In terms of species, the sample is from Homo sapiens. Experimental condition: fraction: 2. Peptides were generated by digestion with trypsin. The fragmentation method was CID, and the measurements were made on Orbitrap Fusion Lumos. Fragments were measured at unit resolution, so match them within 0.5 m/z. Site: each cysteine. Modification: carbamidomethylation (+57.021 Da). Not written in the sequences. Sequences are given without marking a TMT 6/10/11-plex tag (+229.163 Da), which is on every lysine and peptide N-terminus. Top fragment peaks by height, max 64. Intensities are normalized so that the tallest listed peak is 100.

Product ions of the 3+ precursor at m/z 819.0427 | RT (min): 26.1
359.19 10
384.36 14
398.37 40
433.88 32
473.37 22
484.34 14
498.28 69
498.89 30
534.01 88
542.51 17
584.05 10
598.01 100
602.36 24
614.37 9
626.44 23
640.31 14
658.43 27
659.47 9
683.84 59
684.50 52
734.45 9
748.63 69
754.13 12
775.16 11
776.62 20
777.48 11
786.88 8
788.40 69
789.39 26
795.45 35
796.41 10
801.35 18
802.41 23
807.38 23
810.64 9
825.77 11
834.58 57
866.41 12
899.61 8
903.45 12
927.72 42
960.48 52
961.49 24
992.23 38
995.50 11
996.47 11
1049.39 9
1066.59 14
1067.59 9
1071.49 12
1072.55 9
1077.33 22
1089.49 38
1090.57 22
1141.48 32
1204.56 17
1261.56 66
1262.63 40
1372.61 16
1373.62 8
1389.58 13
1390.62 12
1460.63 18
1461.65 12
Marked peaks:
y4	473.37
y5 +E	602.36
y7 +GE	788.40
y8 +D	903.45
y9 +G	960.48
y10 +E	1089.49
y11 +D	1204.56
y12 +G	1261.56
y13 +Q	1389.58
y14 +A	1460.63
y17++ +HAE	899.61
b1 +E	359.19
b4 +PTT	658.43
b6 +HA	866.41
b6++	433.88
b7 +E	995.50
b7++	498.28
b8 +A	1066.59
b8++	534.01
b9++ +Q	598.01
b10++ +G	626.44
b11++ +D	683.84
b12++ +E	748.63
b14++ +GD	834.58
b16++ +GE	927.72
b17++ +E	992.23
b19++ +GL	1077.33
b20++ +Q	1141.48
y10-H2O	1071.49
y13-NH3	1372.61
b4-H2O	640.31
b5++ or y3-H2O	398.37
b5 or y15++	795.45
b4 M+1	659.47
y7 M+1	789.39
y9 M+1	961.49
b8 M+1	1067.59
y10-H2O M+1	1072.55
y10 M+1	1090.57
y12 M+1	1262.63
y13-NH3 M+1	1373.62
y13 M+1	1390.62
y14 M+1	1461.65
Sequence: EPTTHAEAQGDEGDGEEGLQR
Assignment confidence: firm, 99%
Elemental formula: C96[13C]4H156N29[15N]O42
Mass error: -1.4 ppm
Share of listed intensity explained: 80%
Cleavages seen: 15 of 20
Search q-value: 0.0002
Taxon: Homo sapiens
Precursor neutral mass: 2454.106 Da
Order not shown by the fragments: P2-T4, H5-A6, G15-E16, G18-L19